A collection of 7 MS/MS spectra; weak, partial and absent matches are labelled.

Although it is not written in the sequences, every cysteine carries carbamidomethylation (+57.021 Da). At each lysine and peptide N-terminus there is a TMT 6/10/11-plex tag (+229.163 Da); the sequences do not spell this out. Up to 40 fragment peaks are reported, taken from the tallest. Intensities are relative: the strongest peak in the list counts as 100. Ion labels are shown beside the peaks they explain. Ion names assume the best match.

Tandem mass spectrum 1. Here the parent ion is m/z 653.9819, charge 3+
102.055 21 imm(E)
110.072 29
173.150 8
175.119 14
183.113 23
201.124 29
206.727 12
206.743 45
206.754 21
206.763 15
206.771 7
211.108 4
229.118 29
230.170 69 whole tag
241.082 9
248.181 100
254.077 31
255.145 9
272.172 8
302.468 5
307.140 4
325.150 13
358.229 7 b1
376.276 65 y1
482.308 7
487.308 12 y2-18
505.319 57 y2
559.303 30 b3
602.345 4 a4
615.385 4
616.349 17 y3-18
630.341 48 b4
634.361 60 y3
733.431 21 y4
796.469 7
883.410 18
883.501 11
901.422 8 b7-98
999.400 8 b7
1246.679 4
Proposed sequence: QSNAS(ph)SDVEVEEK - tentative, 55%; else QSNASS(ph)DVEVEEK - tentative, 45%
Source protein: PC4 and SFRS1-interacting protein (PSIP1, O75475)
Observed mass: 1958.924 Da

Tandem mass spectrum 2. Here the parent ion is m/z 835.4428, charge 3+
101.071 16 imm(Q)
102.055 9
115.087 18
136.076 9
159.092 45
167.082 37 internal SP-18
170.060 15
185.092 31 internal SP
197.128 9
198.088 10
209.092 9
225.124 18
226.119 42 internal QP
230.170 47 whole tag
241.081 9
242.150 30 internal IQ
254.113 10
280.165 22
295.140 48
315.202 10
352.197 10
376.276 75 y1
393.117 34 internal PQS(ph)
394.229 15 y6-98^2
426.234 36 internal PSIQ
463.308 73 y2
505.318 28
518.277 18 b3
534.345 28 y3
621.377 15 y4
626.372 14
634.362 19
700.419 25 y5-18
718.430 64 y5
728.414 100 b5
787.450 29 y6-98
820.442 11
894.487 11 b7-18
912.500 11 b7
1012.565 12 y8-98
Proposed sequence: SNSPLPSIQLQPQS(ph)PSASK - firm, 99%
Calculated mass: 2503.3089 Da
Precursor error: -0.9 ppm
Backbone bonds with an ion: 8 of 18
Source protein: Protocadherin-1 (PCDH1, Q08174)
Observed mass: 2503.307 Da
Order not shown by the fragments: S1-S3, P4-L5, P6-S7, I8-S14

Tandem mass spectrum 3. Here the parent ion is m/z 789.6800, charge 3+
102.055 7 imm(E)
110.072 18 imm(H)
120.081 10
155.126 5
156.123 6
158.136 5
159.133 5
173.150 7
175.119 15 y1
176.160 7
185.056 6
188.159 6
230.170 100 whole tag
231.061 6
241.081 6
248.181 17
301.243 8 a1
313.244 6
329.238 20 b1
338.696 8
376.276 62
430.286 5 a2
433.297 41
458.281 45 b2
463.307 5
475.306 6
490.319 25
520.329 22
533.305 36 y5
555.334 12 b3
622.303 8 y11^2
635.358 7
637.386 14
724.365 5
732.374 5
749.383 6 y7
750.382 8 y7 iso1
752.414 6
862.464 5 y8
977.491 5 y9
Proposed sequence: VEPPHS(ph)S(ph)HEDLTDGLSTR isolated at M+1 - firm, 99%
Calculated mass: 2365.0191 Da
Backbone bonds with an ion: 9 of 17
Source protein: Transmembrane protein 94 (TMEM94, Q12767)
Observed mass: 2366.018 Da (M+1 peak)
Order not shown by the fragments: P4-S7, H8-E9, T12-D13, G14-T17

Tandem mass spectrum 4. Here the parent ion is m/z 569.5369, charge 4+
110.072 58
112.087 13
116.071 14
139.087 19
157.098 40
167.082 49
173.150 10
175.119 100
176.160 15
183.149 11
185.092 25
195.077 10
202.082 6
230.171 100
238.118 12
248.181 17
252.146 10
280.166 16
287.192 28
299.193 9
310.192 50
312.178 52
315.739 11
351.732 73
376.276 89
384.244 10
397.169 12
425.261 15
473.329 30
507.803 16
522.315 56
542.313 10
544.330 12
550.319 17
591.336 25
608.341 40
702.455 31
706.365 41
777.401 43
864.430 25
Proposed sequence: no reliable match
Observed mass: 2274.118 Da

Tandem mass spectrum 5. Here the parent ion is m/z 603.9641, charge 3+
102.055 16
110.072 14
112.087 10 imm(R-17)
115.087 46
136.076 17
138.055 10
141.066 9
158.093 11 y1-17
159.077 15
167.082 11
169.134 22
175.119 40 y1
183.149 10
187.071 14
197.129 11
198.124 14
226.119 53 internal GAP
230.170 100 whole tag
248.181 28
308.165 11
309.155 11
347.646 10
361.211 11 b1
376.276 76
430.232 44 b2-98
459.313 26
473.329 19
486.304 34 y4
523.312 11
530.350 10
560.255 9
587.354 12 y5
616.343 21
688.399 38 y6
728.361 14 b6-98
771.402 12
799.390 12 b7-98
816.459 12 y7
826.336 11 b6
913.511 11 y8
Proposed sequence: MS(ph)PSGGAPQTTPTLR - good, 95%
Calculated mass: 1808.8695 Da
Precursor error: +0.5 ppm
Backbone bonds with an ion: 8 of 14
Source protein: Uncharacterized protein KIAA1671 (KIAA1671, Q9BY89)
Observed mass: 1808.870 Da
Order not shown by the fragments: S2-G6, P12-L14

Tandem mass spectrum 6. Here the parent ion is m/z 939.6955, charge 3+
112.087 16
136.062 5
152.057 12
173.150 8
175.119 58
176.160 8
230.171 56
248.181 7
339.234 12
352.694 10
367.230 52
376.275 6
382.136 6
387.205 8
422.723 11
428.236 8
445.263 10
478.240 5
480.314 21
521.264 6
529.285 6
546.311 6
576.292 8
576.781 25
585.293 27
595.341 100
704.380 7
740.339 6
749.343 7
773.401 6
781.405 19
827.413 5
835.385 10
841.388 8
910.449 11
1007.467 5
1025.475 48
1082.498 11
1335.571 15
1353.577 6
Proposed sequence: unassigned
Observed mass: 2816.065 Da

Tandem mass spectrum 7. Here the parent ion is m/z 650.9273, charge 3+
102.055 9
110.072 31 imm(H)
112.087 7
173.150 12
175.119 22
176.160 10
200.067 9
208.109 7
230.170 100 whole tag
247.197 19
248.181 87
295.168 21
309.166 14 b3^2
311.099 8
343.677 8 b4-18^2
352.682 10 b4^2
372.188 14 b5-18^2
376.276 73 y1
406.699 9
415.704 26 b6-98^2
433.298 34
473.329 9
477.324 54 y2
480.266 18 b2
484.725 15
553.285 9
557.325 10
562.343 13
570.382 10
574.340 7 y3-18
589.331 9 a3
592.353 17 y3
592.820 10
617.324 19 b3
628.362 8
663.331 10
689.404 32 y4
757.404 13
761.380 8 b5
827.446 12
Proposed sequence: YSHSGS(ph)S(ph)S(ph)PDTK - tentative, 50%; else YSHS(ph)GSS(ph)S(ph)PDTK - tentative, 40%; else YSHS(ph)GS(ph)SS(ph)PDTK - speculative, 5%
Source protein: Serine/arginine repetitive matrix protein 2 (SRRM2, Q9UQ35)
Observed mass: 1949.760 Da

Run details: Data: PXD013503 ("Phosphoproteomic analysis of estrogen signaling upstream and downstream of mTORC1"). Sample species: Homo sapiens. Acquired on Q Exactive.